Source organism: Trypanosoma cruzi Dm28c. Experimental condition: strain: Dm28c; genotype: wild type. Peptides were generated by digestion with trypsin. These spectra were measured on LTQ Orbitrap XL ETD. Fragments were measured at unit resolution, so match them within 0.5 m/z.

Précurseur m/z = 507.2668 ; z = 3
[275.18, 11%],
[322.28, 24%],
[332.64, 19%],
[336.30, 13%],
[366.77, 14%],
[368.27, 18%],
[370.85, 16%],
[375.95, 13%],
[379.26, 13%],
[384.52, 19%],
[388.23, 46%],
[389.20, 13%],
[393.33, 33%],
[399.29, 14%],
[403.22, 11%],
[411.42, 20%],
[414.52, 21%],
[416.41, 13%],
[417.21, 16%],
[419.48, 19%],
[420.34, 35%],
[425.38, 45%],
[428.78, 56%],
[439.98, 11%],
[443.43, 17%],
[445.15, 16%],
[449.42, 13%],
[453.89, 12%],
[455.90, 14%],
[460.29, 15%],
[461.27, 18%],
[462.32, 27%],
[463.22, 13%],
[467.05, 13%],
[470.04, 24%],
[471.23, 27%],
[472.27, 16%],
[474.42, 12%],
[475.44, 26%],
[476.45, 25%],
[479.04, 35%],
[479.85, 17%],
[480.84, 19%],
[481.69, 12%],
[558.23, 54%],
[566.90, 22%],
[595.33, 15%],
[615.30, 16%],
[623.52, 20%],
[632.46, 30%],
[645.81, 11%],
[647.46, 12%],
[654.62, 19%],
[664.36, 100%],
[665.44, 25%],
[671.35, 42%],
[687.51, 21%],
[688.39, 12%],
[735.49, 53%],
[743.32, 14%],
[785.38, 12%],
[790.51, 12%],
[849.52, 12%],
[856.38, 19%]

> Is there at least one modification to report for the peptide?
No modification to report.

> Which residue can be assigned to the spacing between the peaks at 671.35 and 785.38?
The spacing of 114.03 matches asparagine (N), whose residue mass is 114.04.

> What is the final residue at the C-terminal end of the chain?
K = lysine.

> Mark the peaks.
mz,ion
664.36,y_5
428.78,b_8++
558.23,b_5
735.49,y_6
388.23,y_3
425.38,y_7++
671.35,b_6
393.33,b_7++
665.44,y_5 M+1
566.90,b_10++
687.51,b_12++
623.52,b_11++
856.38,b_8
368.27,y_6++
389.20,y_3 M+1
336.30,b_6++
849.52,y_7
785.38,b_7
645.81,y_11++
275.18,y_2

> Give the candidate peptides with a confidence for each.
DNRGDINAYLLQK, probability 0.99

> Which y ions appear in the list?
y2, y3, y5, y6, y7 and y11.

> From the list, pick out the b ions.
b5, b6, b7, b8, b10, b11 and b12.